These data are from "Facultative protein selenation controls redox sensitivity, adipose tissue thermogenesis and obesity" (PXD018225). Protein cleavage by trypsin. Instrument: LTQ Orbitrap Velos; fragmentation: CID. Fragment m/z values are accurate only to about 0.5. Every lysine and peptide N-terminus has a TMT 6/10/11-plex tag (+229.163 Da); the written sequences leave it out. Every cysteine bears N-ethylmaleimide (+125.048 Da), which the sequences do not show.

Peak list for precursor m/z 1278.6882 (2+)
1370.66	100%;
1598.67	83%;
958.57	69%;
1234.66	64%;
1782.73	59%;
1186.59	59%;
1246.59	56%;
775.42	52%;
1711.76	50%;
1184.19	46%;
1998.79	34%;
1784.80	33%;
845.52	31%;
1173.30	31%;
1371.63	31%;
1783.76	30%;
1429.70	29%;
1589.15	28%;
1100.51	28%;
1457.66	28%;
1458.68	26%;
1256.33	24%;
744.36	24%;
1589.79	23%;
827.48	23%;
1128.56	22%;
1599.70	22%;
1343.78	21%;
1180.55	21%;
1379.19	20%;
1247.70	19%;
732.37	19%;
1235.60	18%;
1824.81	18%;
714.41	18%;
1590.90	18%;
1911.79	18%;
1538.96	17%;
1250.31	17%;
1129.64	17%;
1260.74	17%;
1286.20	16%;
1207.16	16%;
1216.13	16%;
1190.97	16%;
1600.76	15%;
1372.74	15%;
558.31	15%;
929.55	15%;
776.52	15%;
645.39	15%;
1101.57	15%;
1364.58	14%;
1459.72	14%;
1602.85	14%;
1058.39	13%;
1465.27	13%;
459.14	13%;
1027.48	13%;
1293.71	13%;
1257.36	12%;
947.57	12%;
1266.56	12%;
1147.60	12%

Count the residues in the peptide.
It has 21 residues.

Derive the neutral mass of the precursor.
2555.362 Da, i.e. (m/z − 1.00728) × 2.

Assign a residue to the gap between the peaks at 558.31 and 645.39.
The step is 87.08; serine (S) has residue mass 87.03 and matches it.

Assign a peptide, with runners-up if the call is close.
ASAVSSLLCPSQEQAIEVLTR, 99%

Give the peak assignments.
1370.66 is y_12 | 1598.67 is y_13 | 958.57 is b_8 | 1186.59 is y_10 or b_9 | 1711.76 is y_14 | 1998.79 is y_17 | 845.52 is b_7 | 1371.63 is y_12+i | 827.48 is b_7-H2O | 1128.56 is y_20^2 | 1599.70 is y_13+i | 732.37 is b_6 | 1824.81 is y_15 | 714.41 is b_6-H2O | 1911.79 is y_16 | 558.31 is b_4 | 929.55 is y_8 | 645.39 is b_5 | 1058.39 is y_9 | 459.14 is b_3 | 947.57 is y_16-H2O^2

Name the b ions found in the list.
b3, b4, b5, b6, b7 and b8.

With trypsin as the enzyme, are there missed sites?
No.

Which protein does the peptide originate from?
Cut-like homeobox 1 (Cux1, H3BLJ7), residues 70 to 90.